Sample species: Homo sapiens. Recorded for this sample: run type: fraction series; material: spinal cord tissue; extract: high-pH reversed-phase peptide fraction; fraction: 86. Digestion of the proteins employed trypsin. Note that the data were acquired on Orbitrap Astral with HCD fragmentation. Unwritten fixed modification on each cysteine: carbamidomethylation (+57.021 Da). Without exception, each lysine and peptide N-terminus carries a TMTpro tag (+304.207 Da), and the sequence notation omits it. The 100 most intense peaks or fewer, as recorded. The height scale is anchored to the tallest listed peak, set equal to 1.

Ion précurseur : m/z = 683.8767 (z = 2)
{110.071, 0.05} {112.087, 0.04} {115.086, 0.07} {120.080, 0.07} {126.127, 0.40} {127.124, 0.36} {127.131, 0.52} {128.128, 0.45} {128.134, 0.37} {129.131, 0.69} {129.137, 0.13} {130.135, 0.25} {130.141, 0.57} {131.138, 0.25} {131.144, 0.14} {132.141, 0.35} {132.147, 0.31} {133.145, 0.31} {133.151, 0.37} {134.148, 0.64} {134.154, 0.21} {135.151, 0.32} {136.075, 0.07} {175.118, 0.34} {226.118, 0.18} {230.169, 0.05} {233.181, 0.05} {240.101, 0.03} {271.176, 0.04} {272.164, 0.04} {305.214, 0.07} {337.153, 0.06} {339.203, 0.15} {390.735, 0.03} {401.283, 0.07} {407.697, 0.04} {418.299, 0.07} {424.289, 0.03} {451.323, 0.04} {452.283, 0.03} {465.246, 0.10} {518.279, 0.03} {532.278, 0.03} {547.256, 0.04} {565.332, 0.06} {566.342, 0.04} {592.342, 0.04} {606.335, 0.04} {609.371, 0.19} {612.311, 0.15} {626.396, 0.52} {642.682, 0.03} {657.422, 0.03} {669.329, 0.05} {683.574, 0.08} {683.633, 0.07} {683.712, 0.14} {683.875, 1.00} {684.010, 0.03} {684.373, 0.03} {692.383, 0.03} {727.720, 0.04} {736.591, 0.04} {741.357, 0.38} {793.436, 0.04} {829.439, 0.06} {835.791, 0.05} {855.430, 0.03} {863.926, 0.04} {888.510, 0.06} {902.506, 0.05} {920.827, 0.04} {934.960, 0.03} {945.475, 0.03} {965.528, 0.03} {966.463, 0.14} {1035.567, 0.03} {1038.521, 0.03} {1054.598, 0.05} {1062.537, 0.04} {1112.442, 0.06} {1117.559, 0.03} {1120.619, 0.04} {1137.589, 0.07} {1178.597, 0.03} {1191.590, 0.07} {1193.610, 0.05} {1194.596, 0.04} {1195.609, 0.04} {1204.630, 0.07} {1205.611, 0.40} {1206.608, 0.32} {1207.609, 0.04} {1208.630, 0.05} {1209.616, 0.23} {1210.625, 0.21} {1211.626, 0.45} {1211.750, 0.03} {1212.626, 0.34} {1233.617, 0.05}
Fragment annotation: [(112.09, "imm(R-NH3)"), (120.08, "imm(F)"), (126.13, "reporter"), (127.12, "reporter"), (127.13, "reporter"), (128.13, "reporter"), (128.13, "reporter"), (129.13, "reporter"), (129.14, "reporter"), (130.14, "reporter"), (130.14, "reporter"), (131.14, "reporter"), (131.14, "reporter"), (132.14, "reporter"), (132.15, "reporter"), (133.15, "reporter"), (133.15, "reporter"), (134.15, "reporter"), (134.15, "reporter"), (135.15, "reporter"), (175.12, "y1"), (271.18, "y2-NH3"), (305.21, "intact tag"), (339.20, "internal PQL"), (401.28, "y3"), (452.28, "internal PQLL"), (465.25, "b1"), (609.37, "y5-NH3"), (612.31, "b2"), (626.40, "y5"), (683.88, "precursor++"), (684.37, "precursor++ 13C"), (741.36, "b3"), (902.51, "y7"), (966.46, "b5")]
Sequence: CFEPQLLR
Estimated confidence: confident
PTMs: only the fixed ones; Molecular formula: C55[13C]7H100N14[15N]2O16S; Mass error: -0.8 ppm; Share of listed intensity explained: 68%; Bond coverage: 5 of 7; Protein match: Coagulation factor XII (F12, P00748); Stretches of unproven order: P4-Q5